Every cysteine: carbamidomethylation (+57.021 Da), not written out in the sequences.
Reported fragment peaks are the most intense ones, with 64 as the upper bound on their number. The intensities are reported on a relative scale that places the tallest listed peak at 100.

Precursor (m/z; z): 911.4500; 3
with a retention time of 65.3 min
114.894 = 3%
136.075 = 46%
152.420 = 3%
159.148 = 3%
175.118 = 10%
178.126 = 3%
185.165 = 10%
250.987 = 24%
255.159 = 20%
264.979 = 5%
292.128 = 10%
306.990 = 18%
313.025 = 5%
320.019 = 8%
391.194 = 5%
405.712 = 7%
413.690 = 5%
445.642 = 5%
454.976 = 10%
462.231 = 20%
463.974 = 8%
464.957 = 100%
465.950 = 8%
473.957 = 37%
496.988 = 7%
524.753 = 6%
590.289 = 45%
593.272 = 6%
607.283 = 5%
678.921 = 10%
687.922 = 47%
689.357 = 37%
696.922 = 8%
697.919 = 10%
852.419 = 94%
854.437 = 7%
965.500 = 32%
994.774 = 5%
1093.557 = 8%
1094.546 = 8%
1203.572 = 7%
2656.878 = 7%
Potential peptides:
  VRVIGGLDYEEASSYQIYVQATDR	90%
PTMs: none | Molecular formula: C120H186N32O41 | Mass error: -6.3 ppm | Matched intensity: 43% | Precursor neutral mass: 2731.328 Da | Residues whose order the peaks leave open: V1-V3, I4-Y15, T22-D23
Fragment assignments:
136.075: Imm-Y
175.118: y1
178.126: b3^2
292.128: int(YQ)
391.194: y3
462.231: y4
590.289: y5
689.357: y6
852.419: y7
965.500: y8
1093.557: y9

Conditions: The sample is from Homo sapiens. Fragmentation mode: HCD.